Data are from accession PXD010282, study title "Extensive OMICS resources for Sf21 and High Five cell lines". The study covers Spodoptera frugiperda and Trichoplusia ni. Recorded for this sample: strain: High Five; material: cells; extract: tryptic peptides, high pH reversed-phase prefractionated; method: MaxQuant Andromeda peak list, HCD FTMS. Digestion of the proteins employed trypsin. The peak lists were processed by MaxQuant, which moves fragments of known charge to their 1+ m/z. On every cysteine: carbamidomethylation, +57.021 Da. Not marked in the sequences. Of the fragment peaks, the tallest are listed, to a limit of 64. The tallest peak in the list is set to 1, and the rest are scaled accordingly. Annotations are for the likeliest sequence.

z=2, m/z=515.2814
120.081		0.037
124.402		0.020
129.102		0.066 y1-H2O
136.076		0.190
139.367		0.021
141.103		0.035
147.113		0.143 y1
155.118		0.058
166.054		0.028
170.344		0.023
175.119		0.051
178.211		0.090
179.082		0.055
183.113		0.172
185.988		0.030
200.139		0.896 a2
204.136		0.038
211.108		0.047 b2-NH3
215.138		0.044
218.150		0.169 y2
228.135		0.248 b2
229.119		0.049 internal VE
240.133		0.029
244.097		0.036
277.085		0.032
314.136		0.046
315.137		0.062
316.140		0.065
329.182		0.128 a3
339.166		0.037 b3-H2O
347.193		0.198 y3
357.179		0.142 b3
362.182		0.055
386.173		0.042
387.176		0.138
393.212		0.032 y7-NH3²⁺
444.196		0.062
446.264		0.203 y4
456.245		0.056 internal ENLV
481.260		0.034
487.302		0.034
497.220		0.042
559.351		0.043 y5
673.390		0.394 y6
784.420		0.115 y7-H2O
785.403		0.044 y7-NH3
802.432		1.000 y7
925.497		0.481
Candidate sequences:
#1 NLENLVEAK (0.99)
Monoisotopic mass: 1028.5502 Da | Share of listed intensity explained: 66% | Cleavages seen: 7 of 8 | Precursor neutral mass: 1028.548 Da